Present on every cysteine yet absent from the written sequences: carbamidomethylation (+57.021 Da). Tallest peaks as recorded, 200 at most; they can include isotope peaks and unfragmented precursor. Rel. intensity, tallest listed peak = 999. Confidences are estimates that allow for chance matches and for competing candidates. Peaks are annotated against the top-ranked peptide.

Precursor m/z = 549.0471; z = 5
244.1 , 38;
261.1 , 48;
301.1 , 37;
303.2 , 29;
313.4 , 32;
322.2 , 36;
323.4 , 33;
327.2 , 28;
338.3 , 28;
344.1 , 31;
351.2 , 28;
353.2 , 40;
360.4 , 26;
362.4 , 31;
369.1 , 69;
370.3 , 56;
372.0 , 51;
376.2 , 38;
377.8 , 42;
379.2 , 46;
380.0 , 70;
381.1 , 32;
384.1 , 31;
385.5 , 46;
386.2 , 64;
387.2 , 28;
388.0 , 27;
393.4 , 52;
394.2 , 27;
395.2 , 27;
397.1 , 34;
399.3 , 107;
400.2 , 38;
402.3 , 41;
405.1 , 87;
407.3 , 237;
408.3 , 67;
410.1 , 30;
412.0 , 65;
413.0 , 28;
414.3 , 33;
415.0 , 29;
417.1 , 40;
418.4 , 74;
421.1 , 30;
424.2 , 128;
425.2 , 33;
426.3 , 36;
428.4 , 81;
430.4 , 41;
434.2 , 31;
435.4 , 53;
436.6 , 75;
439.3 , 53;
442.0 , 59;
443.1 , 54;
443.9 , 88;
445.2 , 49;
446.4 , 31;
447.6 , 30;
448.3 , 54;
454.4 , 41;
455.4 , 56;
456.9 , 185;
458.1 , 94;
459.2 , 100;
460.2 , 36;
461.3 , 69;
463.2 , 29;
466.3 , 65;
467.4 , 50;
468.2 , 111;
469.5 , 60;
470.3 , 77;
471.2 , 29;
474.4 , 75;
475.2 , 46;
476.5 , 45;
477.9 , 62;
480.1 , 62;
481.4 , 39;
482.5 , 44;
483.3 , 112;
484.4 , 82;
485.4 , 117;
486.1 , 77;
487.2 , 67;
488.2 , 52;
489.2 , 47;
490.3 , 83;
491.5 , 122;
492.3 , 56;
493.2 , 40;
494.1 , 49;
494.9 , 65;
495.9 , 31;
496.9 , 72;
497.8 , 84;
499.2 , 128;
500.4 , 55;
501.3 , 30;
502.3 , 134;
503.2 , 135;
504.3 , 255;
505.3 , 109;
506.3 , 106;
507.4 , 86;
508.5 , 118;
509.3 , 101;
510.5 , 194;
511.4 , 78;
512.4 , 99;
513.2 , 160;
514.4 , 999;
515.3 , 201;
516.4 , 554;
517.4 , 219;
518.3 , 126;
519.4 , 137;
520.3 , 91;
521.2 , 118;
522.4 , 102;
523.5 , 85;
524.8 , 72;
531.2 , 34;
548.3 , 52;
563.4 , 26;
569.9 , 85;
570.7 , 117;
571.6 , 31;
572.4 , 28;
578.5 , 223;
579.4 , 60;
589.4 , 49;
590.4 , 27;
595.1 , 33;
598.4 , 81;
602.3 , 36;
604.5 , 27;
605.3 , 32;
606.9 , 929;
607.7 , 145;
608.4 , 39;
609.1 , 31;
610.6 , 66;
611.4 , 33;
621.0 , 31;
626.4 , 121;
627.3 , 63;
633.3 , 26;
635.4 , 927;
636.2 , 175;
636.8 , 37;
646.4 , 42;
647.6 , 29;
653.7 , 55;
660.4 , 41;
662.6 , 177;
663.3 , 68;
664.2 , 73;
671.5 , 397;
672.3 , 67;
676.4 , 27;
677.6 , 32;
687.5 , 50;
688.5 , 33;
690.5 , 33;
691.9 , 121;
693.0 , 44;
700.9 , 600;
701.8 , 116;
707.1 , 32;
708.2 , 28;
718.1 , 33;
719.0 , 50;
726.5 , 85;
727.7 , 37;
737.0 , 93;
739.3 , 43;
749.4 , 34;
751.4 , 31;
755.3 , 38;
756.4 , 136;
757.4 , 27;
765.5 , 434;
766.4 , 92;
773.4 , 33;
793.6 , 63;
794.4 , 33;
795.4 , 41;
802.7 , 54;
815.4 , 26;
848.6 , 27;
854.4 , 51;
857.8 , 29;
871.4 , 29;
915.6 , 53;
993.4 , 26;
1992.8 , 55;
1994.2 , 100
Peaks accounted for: 407.3 is y8^2 | 456.9 is y9^2 | 514.4 is y10^2 | 578.5 is y11^2 | 606.9 is y12^2 | 405.1 is y12^3 | 737.0 is y14^2 | 397.1 is b4 | 512.4 is b5 | 755.3 is b7 | 570.7 is b10^2 | 635.4 is b11^2 | 700.9 is b12^2 | 765.5 is b13^2 | 662.6 is y13-H2O^2 | 691.9 is b12-H2O^2 | 756.4 is b13-H2O^2 | 626.4 is b6 or b11-H2O^2 | 671.5 is y6 or y13^2
Peptide call: SGHDDNEKQEEMEGQDVAASSKPPR, probability 0.99
PTMs: none; Formula: C109H173N35O46S; Precursor mass error: -0.1 ppm; Intensity explained: 34%; Bonds covered: 11 of 24; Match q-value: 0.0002; Species: Trypanosoma cruzi; Stretches of unproven order: S1-D4, N6-E7, K8-E10, A18-R25

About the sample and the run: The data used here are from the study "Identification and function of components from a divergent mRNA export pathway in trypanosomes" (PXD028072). The sample analysed here came from Trypanosoma cruzi Dm28c. Affinity-purified proteins were run into 4–12% NuPAGE gel, silver-stained, excised and digested in-gel with trypsin; peptides were analysed by nano LC-MS/MS on C18 with an Orbitrap (data-dependent CID). The sample: strain: Dm28c; genotype: wild type. The digest was prepared with trypsin. Instrument of acquisition: LTQ Orbitrap XL ETD. Fragments were measured at unit resolution, so match them within 0.5 m/z.